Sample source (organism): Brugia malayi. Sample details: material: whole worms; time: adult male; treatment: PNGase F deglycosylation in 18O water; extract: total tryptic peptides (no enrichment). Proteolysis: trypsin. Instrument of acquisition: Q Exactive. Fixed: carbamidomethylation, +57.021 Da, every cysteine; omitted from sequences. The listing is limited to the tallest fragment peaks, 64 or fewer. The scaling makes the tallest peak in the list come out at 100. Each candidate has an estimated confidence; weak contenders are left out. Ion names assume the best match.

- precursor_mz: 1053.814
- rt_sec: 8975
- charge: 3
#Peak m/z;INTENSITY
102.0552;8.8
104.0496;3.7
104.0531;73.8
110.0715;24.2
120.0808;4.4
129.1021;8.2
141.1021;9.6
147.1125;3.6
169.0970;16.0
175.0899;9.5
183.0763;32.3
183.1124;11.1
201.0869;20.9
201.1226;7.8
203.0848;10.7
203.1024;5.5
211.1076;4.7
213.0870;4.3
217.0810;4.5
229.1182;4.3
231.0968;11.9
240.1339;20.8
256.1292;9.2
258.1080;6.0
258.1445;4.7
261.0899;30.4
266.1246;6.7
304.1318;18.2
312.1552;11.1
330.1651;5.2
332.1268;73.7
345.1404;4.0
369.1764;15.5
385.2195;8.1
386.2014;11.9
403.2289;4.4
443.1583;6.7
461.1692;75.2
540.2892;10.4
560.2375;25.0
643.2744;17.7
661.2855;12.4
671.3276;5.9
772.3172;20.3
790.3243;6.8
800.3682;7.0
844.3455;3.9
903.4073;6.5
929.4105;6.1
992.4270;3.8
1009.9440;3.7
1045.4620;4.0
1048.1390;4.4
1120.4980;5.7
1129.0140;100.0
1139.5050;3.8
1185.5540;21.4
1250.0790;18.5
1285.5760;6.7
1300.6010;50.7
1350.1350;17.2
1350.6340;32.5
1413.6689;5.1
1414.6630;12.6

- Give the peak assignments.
  y1	147.1125
y3	403.2289
y4	540.2892
y5	671.3276
y6	800.3682
y7	929.4105
y10	1285.5760
y11	1413.6689
y19^2	1129.0140
y20^2	1185.5540
y21^2	1250.0790
y22^2	1300.6010
y23^2	1350.1350
y24^2	1414.6630
b2	201.0869
b3	332.1268
b4	461.1692
b5	560.2375
b6	661.2855
b7	790.3243
b8	903.4073
y1-18	129.1021
y2-17	258.1445
y3-18	385.2195
y3-17	386.2014
y9-17	1139.5050
y19-17^2	1120.4980
b2-18	183.0763
b4-18	443.1583
b6-18	643.2744
b7-18	772.3172
a1	102.0552
a3	304.1318
precursor-17^3	1048.1390
internal PA-28	141.1021
internal PA	169.0970
internal AM-28	175.0899
internal VT-18	183.1124
internal VT	201.1226
internal AM	203.0848
internal TE-28	203.1024
internal EV-18	211.1076
internal TE-18	213.0870
internal ES	217.0810
internal EV	229.1182
internal TE	231.0968
internal PAA	240.1339
internal EQ	258.1080
internal ME	261.0899
internal HQ	266.1246
internal EVT-18	312.1552
internal EVT	330.1651
internal SEQ	345.1404
internal PAAE	369.1764
imm. M	104.0531
imm. H	110.0715
y23^2+i	1350.6340

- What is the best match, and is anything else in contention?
  [+42.0106]-SAMEVTEIPAAESEQMKEQVEEMHQQK (0.99)

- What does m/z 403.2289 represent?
  m/z 403.2289 is labelled y3, which refers to the last 3 residues (QQK), charge 1+.

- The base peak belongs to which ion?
  The ion y19^2 gives the peak at m/z 1129.0140; it corresponds to the last 19 residues (PAAESEQMKEQVEEMHQQK), charge 2+.